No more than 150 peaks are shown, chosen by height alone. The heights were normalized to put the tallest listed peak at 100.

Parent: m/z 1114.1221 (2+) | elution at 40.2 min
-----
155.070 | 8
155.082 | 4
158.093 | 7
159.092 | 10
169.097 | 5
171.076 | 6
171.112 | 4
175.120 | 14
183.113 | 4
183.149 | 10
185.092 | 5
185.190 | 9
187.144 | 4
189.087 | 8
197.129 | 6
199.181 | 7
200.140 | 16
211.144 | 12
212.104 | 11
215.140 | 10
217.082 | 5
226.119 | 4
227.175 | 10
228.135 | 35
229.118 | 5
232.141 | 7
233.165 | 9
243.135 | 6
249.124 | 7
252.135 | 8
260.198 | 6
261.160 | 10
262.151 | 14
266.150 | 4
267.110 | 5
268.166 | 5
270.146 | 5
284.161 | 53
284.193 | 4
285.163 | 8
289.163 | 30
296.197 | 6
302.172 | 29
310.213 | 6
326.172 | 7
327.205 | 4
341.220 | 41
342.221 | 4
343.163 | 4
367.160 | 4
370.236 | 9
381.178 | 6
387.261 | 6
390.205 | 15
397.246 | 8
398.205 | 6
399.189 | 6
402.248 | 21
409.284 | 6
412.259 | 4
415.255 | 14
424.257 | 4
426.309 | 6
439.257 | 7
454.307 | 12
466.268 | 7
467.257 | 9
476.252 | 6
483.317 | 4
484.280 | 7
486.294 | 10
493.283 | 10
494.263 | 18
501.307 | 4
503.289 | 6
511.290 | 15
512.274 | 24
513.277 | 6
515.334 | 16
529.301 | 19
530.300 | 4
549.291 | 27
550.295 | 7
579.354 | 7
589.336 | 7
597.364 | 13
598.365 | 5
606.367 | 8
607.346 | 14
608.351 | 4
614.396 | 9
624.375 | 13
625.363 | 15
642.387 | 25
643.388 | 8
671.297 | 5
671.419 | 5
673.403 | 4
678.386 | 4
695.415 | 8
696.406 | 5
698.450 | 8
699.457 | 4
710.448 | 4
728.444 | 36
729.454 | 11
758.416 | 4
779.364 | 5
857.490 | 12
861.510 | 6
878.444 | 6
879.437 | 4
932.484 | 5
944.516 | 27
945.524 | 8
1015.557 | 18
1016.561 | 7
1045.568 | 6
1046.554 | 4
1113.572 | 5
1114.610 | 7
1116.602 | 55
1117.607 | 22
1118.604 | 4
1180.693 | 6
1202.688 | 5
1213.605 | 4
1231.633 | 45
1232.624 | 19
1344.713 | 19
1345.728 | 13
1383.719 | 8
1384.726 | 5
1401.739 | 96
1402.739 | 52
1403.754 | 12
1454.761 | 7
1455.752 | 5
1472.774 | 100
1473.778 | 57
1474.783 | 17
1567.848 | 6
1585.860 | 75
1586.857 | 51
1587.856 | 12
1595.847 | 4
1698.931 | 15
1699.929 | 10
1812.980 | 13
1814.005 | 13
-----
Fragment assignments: 175.120 y1 +R; 232.141 y2 +G; 289.163 y3 +G; 402.248 y4 +L; 515.334 y5 +L; 614.396 y6 +V; 671.419 y7 +G; 728.444 y8 +G; 857.490 y9 +E; 944.516 y10 +S; 1015.557 y11 +A; 1116.602 y12 +T; 1231.633 y13 +D; 1344.713 y14 +L; 1401.739 y15 +G; 1472.774 y16 +A; 1585.860 y17 +I; 1698.931 y18 +I; 1812.980 y19 +N; 189.087 b2 +ST; 302.172 b3 +L; 415.255 b4 +L; 529.301 b5 +N; 642.387 b6 +I; 158.093 y1-NH3; 1383.719 y15-H2O; 1454.761 y16-H2O; 1567.848 y17-H2O; 171.076 b2-H2O; 284.161 b3-H2O; 397.246 b4-H2O; 511.290 b5-H2O; 512.274 b5-NH3; 624.375 b6-H2O; 625.363 b6-NH3; 1595.847 b17-H2O; 387.261 a4; 501.307 a5; 171.112 internal GL; 187.144 internal TL-CO; 197.129 internal TL-H2O; 199.181 internal LL-CO; 200.140 internal LN-CO; 215.140 internal TL; 217.082 internal DT; 227.175 internal LL; 228.135 internal LN; 229.118 internal LD; 327.205 internal GGVL; 341.220 internal LLN; 343.163 internal EGGV; 412.259 internal NIIA; 454.307 internal LLNI; 285.163 b3-H2O M+1; 342.221 internal LLN M+1; 513.277 b5-NH3 M+1; 530.300 b5 M+1; 643.388 b6 M+1; 729.454 y8 M+1; 945.524 y10 M+1; 1016.561 y11 M+1; 1117.607 y12 M+1; 1118.604 y12 M+2; 1345.728 y14 M+1; 1384.726 y15-H2O M+1; 1402.739 y15 M+1; 1403.754 y15 M+2; 1473.778 y16 M+1; 1474.783 y16 M+2; 1586.857 y17 M+1; 1587.856 y17 M+2; 1699.929 y18 M+1
Possible identities:
  STLLNIIAGLDTASEGGVLLGGR	99%
PTMs: none
Formula: C96H167N27O33
Calculated mass: 2226.2220 Da
Mass error: +3.4 ppm
Matched intensity: 71%
Bonds covered: 21 of 22
Source protein: ABC transporter, ATP-binding protein NrtD (NITMOv2_1273, A0A0K2G9Q5)
Residues: 49-71
Measured neutral mass: 2226.230 Da

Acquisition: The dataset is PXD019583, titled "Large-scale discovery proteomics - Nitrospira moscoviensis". In terms of species, the sample is from Nitrospira moscoviensis. Experimental condition: strain: M-1; genome: NZ_CP011801.1; material: cells; medium: NOB mineral salts medium with nitrite; setting: membrane bioreactor, steady state; extract: membrane protein fraction (DDM solubilised). The proteins underwent trypsin digestion. MS used: Q Exactive.